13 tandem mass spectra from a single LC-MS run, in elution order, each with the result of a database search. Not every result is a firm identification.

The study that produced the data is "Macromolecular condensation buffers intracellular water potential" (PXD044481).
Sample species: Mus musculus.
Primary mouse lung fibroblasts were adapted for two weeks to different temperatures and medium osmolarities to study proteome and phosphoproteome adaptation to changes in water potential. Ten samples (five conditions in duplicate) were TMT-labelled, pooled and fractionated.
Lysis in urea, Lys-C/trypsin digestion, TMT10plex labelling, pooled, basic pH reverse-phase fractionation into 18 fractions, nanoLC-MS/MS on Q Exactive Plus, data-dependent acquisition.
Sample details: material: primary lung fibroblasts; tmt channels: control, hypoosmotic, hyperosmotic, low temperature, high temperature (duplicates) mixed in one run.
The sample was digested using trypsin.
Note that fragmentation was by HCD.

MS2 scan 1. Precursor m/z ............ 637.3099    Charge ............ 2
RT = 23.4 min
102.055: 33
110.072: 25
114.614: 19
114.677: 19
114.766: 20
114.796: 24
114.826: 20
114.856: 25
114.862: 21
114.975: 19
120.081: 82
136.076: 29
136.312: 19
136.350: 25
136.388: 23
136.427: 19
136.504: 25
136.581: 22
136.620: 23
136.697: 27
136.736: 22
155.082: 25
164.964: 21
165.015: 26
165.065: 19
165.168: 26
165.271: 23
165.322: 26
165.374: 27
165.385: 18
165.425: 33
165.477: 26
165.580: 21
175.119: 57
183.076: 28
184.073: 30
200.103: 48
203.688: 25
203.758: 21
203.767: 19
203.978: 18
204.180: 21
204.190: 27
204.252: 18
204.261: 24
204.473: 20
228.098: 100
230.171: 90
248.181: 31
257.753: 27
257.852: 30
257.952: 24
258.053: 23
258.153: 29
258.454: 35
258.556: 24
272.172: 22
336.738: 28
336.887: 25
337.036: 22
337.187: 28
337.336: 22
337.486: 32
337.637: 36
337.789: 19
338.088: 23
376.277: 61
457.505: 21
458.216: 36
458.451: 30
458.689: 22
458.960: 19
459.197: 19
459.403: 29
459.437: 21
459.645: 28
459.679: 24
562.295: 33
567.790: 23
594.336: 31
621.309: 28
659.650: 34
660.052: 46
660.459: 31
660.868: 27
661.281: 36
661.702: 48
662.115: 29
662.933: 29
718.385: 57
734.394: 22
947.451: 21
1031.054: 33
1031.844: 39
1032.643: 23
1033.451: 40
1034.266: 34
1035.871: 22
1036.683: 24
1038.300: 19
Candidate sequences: unassigned

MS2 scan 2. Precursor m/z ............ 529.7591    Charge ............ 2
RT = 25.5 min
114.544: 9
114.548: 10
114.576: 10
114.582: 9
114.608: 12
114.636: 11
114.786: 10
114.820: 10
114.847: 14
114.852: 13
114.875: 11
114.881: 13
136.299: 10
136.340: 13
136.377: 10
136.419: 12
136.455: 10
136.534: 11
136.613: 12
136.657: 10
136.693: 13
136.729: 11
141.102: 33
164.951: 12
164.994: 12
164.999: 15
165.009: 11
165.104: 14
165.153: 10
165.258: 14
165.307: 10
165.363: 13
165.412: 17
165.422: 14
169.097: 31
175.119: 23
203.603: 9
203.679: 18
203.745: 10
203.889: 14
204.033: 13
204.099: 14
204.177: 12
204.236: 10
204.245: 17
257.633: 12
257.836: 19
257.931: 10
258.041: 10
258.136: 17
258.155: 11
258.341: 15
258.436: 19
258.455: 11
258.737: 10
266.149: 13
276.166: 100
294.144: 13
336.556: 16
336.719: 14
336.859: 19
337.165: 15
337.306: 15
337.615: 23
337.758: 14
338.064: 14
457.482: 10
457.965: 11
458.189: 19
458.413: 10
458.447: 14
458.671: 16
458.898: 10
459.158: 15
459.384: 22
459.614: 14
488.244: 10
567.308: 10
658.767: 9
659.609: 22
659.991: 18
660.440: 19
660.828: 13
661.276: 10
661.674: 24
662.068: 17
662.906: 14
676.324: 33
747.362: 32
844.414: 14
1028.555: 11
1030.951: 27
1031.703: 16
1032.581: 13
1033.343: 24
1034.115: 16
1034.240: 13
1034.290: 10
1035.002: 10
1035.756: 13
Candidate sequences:
1. [+42.0106]-ATPASTPDTR - high, 90%
Mass error: -0.3 ppm
What each peak is: y1 +R = 175.12; y2 +T = 276.17; y4 +PD = 488.24; y6 +ST = 676.32; y7 +A = 747.36; y8 +P = 844.41; y2-H2O = 258.16; b3-H2O = 294.14

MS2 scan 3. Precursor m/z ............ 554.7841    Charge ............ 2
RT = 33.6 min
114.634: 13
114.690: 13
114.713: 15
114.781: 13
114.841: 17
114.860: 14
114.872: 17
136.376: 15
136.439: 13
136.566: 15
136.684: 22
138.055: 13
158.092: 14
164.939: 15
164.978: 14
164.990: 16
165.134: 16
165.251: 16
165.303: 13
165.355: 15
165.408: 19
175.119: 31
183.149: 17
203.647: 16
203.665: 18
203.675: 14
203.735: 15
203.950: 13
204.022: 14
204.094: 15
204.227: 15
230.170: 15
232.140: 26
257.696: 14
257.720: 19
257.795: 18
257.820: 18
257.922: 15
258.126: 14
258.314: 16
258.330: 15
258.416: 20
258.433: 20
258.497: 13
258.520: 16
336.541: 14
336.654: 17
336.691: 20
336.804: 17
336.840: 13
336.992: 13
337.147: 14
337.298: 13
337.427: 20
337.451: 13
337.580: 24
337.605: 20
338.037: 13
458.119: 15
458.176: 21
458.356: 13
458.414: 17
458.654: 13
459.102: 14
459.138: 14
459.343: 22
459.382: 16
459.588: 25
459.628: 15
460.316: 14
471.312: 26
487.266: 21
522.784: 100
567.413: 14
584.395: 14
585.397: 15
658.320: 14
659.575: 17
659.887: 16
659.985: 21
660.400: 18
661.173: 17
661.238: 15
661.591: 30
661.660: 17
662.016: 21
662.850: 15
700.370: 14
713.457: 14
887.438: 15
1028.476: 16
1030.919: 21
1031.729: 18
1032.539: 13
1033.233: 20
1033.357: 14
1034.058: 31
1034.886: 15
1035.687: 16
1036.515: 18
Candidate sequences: unknown

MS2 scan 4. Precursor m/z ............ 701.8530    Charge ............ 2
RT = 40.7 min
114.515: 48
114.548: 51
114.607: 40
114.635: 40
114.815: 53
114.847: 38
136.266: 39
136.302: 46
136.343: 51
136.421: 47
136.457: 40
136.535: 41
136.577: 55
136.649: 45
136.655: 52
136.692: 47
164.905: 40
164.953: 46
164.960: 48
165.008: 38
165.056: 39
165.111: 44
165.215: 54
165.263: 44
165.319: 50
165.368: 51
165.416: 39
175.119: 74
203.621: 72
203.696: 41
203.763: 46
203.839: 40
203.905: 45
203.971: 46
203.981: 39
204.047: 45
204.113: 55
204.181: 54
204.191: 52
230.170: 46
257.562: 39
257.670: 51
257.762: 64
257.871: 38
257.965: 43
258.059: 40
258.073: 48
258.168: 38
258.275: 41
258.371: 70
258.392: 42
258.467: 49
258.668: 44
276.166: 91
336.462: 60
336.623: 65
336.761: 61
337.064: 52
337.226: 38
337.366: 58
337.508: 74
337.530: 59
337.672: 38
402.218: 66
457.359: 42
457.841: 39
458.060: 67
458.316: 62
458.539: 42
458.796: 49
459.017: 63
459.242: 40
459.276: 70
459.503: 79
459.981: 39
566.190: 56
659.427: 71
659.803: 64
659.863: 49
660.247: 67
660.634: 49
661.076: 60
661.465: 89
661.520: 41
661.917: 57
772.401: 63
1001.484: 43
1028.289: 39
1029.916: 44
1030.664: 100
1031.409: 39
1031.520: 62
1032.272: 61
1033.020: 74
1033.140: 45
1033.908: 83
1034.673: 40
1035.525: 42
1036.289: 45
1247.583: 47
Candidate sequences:
1. [+229.1629]-GDVEAAPEETR - very low, 25%
What each peak is: y1 +R = 175.12; y2 +T = 276.17; y9 = 1001.48; b2 +[+229.1629]-GD = 402.22; b6 = 772.40; intact tag = 230.17

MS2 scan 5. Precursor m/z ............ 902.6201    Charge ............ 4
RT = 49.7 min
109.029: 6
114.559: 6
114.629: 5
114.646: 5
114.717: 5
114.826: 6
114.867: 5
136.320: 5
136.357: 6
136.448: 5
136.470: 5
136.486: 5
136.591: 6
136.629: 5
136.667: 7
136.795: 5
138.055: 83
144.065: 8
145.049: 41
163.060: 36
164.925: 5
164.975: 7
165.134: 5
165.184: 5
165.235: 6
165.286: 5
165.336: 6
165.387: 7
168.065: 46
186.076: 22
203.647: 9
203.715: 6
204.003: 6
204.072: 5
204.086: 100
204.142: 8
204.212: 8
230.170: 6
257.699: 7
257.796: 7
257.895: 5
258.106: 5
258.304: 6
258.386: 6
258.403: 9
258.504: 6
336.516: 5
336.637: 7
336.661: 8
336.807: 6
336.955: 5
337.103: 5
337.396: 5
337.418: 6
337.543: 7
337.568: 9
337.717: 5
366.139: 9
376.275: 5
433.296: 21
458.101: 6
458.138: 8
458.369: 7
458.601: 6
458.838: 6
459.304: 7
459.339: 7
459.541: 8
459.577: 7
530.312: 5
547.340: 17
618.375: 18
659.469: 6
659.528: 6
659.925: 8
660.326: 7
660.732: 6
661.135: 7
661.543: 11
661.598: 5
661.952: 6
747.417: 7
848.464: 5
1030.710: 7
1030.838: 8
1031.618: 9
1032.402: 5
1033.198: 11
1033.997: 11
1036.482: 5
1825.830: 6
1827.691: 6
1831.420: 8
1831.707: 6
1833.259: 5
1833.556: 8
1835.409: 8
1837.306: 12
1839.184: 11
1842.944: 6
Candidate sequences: unassigned

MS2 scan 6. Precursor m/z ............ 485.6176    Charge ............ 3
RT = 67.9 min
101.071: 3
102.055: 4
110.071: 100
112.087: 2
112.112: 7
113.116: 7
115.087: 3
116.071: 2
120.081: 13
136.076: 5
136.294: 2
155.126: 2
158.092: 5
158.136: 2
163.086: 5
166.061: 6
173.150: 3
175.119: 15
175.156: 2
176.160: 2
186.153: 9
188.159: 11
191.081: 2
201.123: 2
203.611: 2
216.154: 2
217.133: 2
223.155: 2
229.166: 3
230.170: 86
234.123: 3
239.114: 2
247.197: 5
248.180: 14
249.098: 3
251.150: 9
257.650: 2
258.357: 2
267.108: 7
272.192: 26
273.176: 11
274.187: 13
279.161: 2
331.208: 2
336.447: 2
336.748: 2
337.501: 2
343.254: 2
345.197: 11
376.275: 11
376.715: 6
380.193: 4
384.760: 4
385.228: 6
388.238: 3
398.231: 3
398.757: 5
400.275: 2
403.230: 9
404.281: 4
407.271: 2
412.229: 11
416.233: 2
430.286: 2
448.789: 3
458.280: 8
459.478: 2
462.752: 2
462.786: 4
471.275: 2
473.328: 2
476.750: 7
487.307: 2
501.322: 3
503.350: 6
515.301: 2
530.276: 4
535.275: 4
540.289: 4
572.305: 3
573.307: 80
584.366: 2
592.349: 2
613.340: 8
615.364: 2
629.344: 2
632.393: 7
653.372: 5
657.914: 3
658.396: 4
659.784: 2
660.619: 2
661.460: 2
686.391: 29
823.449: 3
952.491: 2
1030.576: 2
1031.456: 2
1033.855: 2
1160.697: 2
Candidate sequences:
1. [+229.1629]-INGTHARLSTR - very low, 30%
What each peak is: y1 +R = 175.12; y5 = 632.39; y8^2 +THA = 471.28; b1 +[+229.1629]-I = 343.25; b4 +NGT = 615.36; b5^2 +H = 376.72; b6 +A = 823.45; b6^2 = 412.23; y1-NH3 = 158.09; y4-H2O = 458.28; y6-NH3 = 686.39; y8-NH3^2 = 462.75; b6-H2O^2 = 403.23; imm(H) = 110.07; imm(R-NH3) = 112.09; intact tag = 230.17

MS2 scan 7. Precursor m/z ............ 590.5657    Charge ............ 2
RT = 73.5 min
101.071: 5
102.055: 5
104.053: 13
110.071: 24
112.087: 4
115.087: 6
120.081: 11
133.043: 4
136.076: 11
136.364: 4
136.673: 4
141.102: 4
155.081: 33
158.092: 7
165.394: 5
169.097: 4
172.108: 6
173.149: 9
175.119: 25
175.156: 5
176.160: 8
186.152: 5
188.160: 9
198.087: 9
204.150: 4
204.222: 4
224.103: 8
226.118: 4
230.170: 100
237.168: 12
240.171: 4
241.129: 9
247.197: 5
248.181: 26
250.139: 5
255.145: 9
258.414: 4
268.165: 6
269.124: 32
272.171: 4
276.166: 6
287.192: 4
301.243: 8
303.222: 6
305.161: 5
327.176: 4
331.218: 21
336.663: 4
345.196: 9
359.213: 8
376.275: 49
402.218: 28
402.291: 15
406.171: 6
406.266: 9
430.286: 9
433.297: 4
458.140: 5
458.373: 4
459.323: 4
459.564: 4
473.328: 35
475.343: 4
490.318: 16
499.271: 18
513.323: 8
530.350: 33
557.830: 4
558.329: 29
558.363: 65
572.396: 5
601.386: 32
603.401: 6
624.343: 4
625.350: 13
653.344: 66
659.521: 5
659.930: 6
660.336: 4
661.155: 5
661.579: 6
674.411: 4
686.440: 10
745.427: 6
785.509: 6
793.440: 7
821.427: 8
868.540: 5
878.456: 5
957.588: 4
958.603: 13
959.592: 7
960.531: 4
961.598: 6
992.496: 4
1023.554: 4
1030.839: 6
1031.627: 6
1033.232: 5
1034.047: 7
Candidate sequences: unassigned

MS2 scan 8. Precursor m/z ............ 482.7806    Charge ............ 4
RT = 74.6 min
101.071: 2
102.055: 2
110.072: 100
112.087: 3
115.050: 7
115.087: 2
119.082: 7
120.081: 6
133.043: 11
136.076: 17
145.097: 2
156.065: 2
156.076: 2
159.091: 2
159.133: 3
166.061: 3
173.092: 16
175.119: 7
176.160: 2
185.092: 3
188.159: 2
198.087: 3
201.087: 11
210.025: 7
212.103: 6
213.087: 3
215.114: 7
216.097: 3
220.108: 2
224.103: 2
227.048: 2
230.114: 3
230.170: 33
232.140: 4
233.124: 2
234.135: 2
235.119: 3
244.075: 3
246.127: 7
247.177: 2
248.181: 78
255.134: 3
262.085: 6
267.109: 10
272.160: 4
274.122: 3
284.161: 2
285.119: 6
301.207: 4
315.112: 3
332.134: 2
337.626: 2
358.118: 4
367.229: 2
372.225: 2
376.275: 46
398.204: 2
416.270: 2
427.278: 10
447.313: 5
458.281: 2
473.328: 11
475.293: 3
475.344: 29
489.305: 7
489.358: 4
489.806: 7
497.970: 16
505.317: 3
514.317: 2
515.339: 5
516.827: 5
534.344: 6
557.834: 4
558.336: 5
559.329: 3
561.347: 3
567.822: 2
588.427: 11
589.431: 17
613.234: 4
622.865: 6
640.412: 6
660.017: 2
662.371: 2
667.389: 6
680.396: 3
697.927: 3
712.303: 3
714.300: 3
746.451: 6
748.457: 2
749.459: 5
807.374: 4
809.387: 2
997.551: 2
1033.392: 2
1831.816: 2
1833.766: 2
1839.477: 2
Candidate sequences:
1. [+229.1629]-AFFRLVC[+57.0215]GC[+57.0215]LVK[+229.1629] - moderate, 80%
What each peak is: y1 +K[+229.1629] = 376.28; y2 +V = 475.34; y3 +L = 588.43; y4 +C[+57.0215] = 748.46; y9^2 = 667.39; b1 +[+229.1629]-A = 301.21; imm(R-NH3) = 112.09; imm(F) = 120.08; imm(C(cam)) = 133.04; intact tag = 230.17

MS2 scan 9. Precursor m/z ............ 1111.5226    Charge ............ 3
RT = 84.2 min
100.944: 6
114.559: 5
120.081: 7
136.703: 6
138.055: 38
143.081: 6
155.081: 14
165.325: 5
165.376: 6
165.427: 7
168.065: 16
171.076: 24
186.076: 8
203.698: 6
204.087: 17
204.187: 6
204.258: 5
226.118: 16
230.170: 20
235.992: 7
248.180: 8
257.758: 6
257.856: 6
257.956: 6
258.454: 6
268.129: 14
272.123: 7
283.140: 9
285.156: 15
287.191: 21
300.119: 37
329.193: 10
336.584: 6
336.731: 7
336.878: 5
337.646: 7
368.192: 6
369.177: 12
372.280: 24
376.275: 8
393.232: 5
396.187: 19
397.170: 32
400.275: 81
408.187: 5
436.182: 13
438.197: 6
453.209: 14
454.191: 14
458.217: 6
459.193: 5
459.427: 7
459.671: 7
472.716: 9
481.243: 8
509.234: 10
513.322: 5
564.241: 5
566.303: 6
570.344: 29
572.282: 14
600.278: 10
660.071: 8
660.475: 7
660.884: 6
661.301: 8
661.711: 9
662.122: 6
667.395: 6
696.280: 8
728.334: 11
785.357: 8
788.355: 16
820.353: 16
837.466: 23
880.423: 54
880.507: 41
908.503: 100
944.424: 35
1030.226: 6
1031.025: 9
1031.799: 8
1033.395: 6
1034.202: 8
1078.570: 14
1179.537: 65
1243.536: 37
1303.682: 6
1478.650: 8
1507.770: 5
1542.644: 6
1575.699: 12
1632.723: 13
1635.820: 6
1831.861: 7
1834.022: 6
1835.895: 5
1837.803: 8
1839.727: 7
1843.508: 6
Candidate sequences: none found

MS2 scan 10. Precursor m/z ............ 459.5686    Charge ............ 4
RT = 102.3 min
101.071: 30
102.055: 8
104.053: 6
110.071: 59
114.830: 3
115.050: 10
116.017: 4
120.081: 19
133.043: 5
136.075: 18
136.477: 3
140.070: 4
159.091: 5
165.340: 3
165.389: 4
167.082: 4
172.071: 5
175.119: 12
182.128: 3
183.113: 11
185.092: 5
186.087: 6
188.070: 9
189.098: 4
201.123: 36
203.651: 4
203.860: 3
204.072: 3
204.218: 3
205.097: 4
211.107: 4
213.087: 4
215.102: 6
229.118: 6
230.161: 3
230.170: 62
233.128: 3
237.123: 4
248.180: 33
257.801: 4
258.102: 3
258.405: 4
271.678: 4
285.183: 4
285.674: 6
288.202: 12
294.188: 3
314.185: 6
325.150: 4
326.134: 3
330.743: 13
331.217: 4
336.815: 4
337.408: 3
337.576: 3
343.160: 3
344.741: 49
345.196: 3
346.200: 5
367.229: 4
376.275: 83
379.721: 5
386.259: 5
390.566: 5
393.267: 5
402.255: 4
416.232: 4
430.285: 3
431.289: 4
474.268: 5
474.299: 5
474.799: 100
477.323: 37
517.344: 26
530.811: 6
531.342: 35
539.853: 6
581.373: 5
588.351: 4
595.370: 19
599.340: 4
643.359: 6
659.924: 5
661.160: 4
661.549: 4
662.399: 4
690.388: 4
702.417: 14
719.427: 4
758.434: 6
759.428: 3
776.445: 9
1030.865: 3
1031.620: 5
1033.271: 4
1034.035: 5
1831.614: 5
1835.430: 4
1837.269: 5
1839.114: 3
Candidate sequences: no confident match

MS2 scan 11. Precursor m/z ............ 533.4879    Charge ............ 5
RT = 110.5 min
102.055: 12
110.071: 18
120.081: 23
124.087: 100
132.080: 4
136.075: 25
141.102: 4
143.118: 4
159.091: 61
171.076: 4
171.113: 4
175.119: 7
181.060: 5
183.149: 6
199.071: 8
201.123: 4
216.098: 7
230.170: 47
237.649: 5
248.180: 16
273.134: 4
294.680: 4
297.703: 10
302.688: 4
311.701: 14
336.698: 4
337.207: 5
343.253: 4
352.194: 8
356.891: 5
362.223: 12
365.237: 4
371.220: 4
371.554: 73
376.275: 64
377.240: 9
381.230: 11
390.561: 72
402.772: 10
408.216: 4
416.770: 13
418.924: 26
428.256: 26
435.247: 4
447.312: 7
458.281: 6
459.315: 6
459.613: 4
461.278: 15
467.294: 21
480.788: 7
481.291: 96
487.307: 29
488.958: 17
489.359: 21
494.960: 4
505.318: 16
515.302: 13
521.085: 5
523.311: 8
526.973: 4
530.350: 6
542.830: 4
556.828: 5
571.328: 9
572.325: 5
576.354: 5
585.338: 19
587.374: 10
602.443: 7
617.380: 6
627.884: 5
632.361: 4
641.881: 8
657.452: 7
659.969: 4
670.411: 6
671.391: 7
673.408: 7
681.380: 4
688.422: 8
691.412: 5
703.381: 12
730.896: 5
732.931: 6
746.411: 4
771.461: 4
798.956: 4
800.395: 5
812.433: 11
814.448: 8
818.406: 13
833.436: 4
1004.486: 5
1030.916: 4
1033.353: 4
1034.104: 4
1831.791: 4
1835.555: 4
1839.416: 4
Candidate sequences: unknown

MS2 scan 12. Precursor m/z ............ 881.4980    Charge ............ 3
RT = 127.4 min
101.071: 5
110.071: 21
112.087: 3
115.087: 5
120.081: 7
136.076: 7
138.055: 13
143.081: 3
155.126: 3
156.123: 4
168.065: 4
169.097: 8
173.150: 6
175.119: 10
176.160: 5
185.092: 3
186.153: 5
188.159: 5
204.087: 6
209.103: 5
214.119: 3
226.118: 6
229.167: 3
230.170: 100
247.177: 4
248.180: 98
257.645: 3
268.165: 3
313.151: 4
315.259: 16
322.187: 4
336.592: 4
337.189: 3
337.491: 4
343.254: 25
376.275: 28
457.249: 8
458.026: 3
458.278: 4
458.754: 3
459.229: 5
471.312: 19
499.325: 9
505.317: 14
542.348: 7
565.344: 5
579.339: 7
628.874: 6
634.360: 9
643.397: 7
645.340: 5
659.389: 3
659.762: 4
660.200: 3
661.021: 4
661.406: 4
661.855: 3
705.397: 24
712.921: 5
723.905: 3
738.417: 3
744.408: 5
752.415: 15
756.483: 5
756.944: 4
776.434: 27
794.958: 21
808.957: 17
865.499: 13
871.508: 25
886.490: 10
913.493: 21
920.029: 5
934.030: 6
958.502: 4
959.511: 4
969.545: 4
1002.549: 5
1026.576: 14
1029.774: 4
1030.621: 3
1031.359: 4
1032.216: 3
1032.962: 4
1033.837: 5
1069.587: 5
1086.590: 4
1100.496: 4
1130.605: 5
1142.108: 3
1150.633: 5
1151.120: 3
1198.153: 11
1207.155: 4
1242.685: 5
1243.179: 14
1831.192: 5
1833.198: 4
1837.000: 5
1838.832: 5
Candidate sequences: none found

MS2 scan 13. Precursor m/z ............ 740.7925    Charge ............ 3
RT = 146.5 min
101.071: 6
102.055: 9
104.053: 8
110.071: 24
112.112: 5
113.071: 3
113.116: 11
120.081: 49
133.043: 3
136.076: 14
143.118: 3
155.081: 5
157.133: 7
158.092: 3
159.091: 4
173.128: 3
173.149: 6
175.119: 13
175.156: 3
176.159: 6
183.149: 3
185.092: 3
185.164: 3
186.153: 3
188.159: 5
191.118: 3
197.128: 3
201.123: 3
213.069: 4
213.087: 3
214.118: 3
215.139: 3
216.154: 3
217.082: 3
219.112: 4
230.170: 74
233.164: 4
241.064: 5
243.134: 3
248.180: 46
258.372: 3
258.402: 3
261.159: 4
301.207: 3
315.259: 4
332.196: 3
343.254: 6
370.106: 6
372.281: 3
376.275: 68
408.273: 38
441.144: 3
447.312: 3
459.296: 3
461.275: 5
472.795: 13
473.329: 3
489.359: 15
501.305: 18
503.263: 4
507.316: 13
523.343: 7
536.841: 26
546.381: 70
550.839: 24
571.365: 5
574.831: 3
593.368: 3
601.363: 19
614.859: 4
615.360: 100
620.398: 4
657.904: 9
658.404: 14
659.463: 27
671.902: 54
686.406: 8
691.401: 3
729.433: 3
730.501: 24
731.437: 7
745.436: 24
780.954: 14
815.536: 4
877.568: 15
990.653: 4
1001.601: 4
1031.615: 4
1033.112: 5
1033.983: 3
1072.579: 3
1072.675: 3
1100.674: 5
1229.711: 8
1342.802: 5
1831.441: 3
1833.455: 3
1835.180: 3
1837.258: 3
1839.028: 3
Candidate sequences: unassigned